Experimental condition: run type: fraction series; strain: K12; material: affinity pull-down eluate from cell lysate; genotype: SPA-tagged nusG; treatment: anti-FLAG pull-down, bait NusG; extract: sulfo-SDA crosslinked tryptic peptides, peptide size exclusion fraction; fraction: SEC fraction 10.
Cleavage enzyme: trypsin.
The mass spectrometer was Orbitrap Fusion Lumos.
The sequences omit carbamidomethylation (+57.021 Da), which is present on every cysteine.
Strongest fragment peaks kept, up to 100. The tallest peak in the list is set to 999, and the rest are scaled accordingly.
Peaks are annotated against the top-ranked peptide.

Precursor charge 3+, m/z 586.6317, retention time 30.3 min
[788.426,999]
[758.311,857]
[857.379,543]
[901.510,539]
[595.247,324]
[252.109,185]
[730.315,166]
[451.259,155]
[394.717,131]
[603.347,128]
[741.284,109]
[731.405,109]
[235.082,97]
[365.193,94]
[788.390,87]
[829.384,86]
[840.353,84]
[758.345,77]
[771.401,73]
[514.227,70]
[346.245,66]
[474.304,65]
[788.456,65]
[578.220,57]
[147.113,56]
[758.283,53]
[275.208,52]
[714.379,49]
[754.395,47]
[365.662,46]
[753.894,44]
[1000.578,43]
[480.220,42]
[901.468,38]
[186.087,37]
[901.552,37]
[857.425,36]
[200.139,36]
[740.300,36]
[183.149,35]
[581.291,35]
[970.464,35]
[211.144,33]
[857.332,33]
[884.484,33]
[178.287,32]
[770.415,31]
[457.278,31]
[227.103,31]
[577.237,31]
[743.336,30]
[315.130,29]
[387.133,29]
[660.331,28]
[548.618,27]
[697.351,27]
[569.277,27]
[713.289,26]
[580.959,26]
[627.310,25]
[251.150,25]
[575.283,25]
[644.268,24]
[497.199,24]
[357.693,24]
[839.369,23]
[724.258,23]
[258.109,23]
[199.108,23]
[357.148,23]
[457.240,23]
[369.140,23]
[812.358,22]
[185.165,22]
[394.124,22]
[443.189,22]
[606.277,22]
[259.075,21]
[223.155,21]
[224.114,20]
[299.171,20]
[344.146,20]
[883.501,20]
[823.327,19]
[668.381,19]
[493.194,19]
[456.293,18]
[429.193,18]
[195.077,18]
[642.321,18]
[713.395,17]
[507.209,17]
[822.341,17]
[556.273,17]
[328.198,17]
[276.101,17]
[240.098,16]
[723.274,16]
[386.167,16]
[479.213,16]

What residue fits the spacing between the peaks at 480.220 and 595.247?
They sit 115.027 apart, and that matches aspartate (D) (residue mass 115.027).

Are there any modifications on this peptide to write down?
Modifications to report: none.

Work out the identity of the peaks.
- 788.426: y7+
- 758.311: b6+
- 857.379: b7+
- 901.510: y8+
- 595.247: b5+
- 252.109: b2+
- 730.315: a6+
- 451.259: y8++
- 394.717: y7++
- 603.347: y5+
- 741.284: b6-NH3+
- 731.405: y6+
- 235.082: b2-NH3+
- 365.193: b3+
- 829.384: a7+
- 840.353: b7-NH3+
- 771.401: y7-NH3+
- 346.245: y3+
- 474.304: y4+
- 578.220: b5-NH3+
- 147.113: y1+
- 275.208: y2+
- 714.379: y6-NH3+
- 754.395: y13++ M+1
- 753.894: y13++
- 1000.578: y9+
- 480.220: b4+
- 186.087: internal-GQ
- 200.139: internal-AK
- 740.300: b6-H2O+
- 581.291: parent-NH3+++ M+1
- 970.464: b8+
- 884.484: y8-NH3+
- 770.415: y7-H2O+
- 457.278: y4-NH3+
- 577.237: b5-H2O+
- 315.130: internal-GQE
- 548.618: y14+++
- 697.351: y12++
- 580.959: parent-NH3+++
- 251.150: internal-HL
- 357.693: y6-NH3++
- 839.369: b7-H2O+
- 258.109: internal-QE
- 457.240: internal-EQAK
- 394.124: internal-DDY
- 443.189: internal-GQEQ
- 223.155: internal-HL-CO
- 224.114: a2+
- 299.171: internal-IGQ
- 344.146: internal-LDD
- 883.501: y8-H2O+
- 493.194: internal-DDYV
- 456.293: y4-H2O+
- 429.193: b7++
- 713.395: y6-H2O+
- 507.209: internal-LDDY
- 328.198: internal-QAK
- 240.098: internal-QE-H2O
- 386.167: internal-QEQ

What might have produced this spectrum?
NHLDDYVIGQEQAKK
ID confidence: near certain, 99%